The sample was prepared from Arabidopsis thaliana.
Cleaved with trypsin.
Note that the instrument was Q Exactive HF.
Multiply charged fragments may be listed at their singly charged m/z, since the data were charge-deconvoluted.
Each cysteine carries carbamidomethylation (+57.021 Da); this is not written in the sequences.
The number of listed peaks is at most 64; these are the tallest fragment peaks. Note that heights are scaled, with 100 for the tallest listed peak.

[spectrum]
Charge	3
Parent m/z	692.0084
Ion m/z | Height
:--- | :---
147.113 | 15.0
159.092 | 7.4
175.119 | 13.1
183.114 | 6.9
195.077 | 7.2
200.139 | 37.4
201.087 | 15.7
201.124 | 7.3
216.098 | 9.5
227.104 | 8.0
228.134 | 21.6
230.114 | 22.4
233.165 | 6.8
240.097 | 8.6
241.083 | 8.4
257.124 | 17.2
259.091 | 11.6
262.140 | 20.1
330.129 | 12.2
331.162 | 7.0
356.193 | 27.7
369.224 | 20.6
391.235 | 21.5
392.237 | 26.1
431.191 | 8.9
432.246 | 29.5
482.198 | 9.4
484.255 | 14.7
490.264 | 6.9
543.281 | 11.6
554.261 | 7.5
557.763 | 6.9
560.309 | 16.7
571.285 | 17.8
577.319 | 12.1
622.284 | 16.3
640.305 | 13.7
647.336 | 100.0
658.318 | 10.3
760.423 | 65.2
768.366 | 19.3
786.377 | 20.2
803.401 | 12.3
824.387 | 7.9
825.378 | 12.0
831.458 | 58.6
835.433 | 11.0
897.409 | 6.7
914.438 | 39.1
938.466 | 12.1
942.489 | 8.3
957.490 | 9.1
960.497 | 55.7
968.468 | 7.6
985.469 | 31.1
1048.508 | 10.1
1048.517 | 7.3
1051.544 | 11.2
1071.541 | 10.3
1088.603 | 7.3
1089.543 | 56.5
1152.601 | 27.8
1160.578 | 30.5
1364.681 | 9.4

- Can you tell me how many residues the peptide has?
  Its length is 19 residues.

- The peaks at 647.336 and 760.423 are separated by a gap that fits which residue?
  It works out to 113.087, which fits leucine or isoleucine (L/I) (residue mass 113.084).

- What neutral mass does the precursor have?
  Using (m/z − 1.00728) × 3, the mass is 2073.003 Da.

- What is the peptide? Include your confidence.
  NLQQSSQQAEEALSQGLDK (confident)

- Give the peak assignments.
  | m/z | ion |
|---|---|
| 147.113 | y1 |
| 183.114 | LS-18 internal |
| 200.139 | a2 |
| 201.087 | AE internal |
| 201.124 | LS internal |
| 216.098 | QS internal |
| 228.134 | b2 |
| 241.083 | EE-18 internal |
| 257.124 | QQ internal |
| 259.091 | EE internal |
| 262.140 | y2 |
| 330.129 | AEE internal |
| 356.193 | b3 |
| 431.191 | QQSS internal |
| 432.246 | y4 |
| 484.255 | b4 |
| 543.281 | y5-17 |
| 554.261 | b5-17 |
| 560.309 | y5 |
| 571.285 | b5 |
| 640.305 | b6-18 |
| 647.336 | y6 |
| 658.318 | b6 |
| 760.423 | y7 |
| 768.366 | b7-18 |
| 786.377 | b7 |
| 831.458 | y8 |
| 897.409 | b8-17 |
| 914.438 | b8 |
| 942.489 | y9-18 |
| 960.497 | y9 |
| 985.469 | b9 |
| 1071.541 | y10-18 |
| 1089.543 | y10 |
| 1160.578 | y11 |

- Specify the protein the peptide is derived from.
  Transcription factor TGA3 (TGA3, Q39234), residues 275 to 293 (shared; other genes: 4).

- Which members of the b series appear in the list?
  b2, b3, b4, b5, b6, b7, b8 and b9.